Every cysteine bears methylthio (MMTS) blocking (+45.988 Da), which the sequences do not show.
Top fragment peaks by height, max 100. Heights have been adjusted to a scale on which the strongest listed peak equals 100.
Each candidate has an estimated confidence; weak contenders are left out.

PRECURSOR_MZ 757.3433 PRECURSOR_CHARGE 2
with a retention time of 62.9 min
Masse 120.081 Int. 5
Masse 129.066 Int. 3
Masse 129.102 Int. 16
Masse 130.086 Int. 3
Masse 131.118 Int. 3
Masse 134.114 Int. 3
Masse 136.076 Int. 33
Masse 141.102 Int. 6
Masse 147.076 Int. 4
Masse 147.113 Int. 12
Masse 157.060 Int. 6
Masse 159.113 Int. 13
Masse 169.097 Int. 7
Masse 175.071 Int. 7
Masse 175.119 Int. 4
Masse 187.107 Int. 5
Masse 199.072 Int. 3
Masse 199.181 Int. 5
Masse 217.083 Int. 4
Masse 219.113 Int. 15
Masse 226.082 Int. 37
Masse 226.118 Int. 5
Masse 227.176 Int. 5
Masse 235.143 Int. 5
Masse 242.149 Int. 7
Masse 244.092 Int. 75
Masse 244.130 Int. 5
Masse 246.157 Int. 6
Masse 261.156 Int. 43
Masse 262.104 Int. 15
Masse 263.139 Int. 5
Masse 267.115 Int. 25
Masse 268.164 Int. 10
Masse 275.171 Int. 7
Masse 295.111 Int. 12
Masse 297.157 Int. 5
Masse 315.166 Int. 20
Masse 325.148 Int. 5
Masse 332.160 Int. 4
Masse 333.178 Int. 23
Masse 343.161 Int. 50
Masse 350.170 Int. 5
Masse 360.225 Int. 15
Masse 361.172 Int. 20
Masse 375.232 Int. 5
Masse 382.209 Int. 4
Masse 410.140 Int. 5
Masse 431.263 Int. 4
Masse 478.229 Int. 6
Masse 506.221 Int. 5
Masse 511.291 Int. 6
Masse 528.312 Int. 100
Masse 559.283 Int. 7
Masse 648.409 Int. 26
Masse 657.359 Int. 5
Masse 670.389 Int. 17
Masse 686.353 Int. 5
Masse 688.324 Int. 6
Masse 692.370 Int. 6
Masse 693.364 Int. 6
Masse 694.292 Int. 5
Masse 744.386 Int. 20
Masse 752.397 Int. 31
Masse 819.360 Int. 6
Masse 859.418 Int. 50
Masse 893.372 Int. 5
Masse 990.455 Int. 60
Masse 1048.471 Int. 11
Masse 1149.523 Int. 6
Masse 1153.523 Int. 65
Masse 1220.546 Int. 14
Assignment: SSSVYMDSEPAVNK
Probability: 0.99
Lower-ranked matches: none
Modifications: none; Precursor mass error: -3.0 ppm; Bonds covered: 12 of 13; Protein: Axial budding pattern protein 2 (AXL2, P38928); Residues the ladder does not order: none
Matched peaks:
- y1-H2O, 129.102
- y1-NH3, 130.086
- Imm-Y, 136.076
- internal PA-CO, 141.102
- a2, 147.076
- y1, 147.113
- b2-H2O, 157.060
- internal SV-CO, 159.113
- internal PA, 169.097
- b2, 175.071
- internal SV, 187.107
- internal SE-H2O, 199.072
- internal SE, 217.083
- internal VY-CO, 235.143
- b3-H2O, 244.092
- y2-NH3, 244.130
- y2, 261.156
- b3, 262.104
- internal VY, 263.139
- internal YM-CO, 267.115
- internal PAV, 268.164
- internal YM, 295.111
- internal SVY-H2O, 332.160
- a4, 333.178
- b4-H2O, 343.161
- internal SVY, 350.170
- y3, 360.225
- b4, 361.172
- internal PAVN, 382.209
- internal YMD, 410.140
- y4, 431.263
- b5-H2O, 506.221
- y5-NH3, 511.291
- y5, 528.312
- y6, 657.359
- y7, 744.386
- y8, 859.418
- y9, 990.455
- y10, 1153.523

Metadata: Organism: Saccharomyces cerevisiae. The digestion used trypsin. The measurements were made on Q Exactive.